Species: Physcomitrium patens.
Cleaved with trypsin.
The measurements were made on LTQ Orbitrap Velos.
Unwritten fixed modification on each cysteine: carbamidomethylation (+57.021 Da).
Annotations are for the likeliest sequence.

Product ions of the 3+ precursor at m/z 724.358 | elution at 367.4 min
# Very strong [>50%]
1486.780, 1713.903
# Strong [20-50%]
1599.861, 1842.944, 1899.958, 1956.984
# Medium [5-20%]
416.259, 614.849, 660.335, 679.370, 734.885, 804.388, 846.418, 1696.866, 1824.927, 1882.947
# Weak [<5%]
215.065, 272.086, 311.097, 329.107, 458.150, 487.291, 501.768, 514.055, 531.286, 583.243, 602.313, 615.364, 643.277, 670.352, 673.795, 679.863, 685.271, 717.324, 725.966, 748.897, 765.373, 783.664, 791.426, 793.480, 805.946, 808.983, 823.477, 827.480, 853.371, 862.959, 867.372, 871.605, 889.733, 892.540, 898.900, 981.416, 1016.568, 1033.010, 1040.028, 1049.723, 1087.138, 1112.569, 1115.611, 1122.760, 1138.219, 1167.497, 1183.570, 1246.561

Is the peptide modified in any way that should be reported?
Yes, the peptide is modified: acetylation on the N-terminus.

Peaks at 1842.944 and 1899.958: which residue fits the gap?
Gap of 57.014 observed, consistent with residue mass 57.021 for glycine (G).

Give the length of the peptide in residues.
Its length is 19 residues.

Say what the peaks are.
416.259 y3+, 531.286 y4+, 501.768 y8++, 1115.611 y9+, 614.849 y10++, 679.370 y11++, 1486.780 y12+, 1599.861 y13+, 1713.903 y14+, 1842.944 y15+, 1899.958 y16+, 1956.984 y17+, 215.065 b2+, 272.086 b3+, 329.107 b4+, 458.150 b5+, 685.271 b7+, 734.885 y12-H2O++, 791.426 y13-H2O++, 1696.866 y14-NH3+, 1824.927 y15-H2O+, 1882.947 y16-NH3+, 311.097 b4-H2O+

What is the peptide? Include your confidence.
* [Acetyl]-GDGGENLEELIRSVEDQIR | confident, 99%

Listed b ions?
b2, b3, b4, b5 and b7.

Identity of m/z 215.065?
The peak at m/z 215.065 comes from b2+, that is, the first 2 residues (GD), charge 1+.

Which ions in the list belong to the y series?
y3, y4, y8, y9, y10, y11, y12, y13, y14, y15, y16 and y17.

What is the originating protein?
Protein kinase domain-containing protein (LOC112282531, A0A2K1KHU5), residues 2 to 20.